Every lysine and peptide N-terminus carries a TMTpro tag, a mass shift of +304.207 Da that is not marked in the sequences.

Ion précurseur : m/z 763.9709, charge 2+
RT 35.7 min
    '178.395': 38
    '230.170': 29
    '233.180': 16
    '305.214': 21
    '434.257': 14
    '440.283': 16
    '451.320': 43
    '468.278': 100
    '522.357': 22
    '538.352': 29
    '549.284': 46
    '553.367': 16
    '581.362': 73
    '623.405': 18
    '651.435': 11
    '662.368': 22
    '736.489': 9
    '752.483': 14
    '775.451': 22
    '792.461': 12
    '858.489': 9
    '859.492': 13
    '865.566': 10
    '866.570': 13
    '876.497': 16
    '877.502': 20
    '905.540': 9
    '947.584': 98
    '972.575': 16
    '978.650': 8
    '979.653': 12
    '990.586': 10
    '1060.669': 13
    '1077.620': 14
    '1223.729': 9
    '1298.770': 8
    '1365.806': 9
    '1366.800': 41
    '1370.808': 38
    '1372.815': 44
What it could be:
#1 EDILTISK, 0.99
Modified residues: only the fixed ones | Formula: C56[13C]14H121N11[15N]4O21 | From protein: Dynein light chain 1, cytoplasmic (DYN2, Q02647) | Order taken from the database: none
Fragment ions: y1+ at 451.320 | y2+ at 538.352 | y3+ at 651.435 | y4+ at 752.483 | y5+ at 865.566 | y6+ at 978.650 | b1+ at 434.257 | b2+ at 549.284 | b3+ at 662.368 | b4+ at 775.451 | b5+ at 876.497 | b5-H2O+ at 858.489 | intact tag at 305.214

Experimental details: Sample: Saccharomyces cerevisiae. Sample details: strain: W303; material: cells; genotype: wild type; medium: YEPD (yeast extract, peptone, glucose); method: TMT isobaric labelling. Protease for the digest: trypsin. For these spectra the fragmentation method was HCD.